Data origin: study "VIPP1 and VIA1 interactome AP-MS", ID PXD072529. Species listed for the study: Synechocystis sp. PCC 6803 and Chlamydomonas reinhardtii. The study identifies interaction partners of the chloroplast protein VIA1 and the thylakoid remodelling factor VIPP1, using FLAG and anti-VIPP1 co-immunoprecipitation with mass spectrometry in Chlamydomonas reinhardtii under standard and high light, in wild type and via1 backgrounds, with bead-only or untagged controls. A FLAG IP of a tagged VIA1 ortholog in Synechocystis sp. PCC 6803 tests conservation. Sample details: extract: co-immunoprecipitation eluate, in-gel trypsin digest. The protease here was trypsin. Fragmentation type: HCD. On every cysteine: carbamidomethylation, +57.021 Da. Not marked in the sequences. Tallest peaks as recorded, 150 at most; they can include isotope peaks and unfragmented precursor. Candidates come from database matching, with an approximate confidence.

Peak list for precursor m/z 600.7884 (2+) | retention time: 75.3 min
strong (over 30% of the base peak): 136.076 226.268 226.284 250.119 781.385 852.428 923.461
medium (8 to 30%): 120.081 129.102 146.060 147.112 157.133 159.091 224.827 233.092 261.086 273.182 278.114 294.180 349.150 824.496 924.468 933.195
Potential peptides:
  NYAALQMDFK (firm)
Modified residues: none
Chemical formula: C54H81N13O16S
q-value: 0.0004
Source protein: Eukaryotic translation initiation factor 3 subunit B (CHLRE_03g190100v5, A8IRV6)
Position in protein: 675-684
Observed mass: 1199.562 Da
Order not fixed by the main ion series: N1-Y2, L5-D8
Peak annotations: imm. F = 120.081; y1-H2O = 129.102; imm. Y = 136.076; y1 = 147.112; a2 = 250.119; b2-NH3 = 261.086; b2 = 278.114; y2 = 294.180; b3 = 349.150; y6 = 781.385; y7 = 852.428; y8 = 923.461; y8 iso1 = 924.468